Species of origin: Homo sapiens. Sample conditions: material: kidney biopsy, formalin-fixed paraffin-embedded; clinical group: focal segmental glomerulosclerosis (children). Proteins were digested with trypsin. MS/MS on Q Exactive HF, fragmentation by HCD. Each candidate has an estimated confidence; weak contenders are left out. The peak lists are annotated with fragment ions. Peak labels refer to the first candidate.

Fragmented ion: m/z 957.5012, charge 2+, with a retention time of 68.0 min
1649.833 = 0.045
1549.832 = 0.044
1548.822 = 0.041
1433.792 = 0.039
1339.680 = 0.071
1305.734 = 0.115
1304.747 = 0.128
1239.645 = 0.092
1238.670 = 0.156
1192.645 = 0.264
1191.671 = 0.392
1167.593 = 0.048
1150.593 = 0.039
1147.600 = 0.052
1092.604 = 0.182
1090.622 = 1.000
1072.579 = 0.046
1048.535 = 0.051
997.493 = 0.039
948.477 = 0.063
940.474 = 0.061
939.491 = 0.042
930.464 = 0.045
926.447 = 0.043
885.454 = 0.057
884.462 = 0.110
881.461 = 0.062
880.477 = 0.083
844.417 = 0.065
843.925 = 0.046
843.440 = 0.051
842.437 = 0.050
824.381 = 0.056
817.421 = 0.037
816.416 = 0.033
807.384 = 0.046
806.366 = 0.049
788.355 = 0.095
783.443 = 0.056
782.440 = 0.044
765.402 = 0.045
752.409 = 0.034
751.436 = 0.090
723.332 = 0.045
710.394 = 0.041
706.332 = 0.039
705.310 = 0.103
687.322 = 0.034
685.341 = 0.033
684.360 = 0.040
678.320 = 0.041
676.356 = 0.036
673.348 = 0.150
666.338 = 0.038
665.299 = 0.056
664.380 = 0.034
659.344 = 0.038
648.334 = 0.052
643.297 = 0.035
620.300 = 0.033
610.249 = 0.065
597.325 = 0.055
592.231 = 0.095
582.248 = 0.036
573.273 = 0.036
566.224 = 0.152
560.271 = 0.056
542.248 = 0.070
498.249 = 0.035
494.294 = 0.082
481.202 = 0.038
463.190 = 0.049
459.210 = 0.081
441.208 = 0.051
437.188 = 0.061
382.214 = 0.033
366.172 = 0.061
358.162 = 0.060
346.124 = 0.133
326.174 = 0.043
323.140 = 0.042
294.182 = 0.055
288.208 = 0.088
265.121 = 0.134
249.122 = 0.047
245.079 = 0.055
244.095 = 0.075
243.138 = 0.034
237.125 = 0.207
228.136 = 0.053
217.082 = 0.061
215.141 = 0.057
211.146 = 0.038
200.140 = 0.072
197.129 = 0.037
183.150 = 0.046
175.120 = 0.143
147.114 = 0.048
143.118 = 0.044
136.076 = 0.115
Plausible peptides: unknown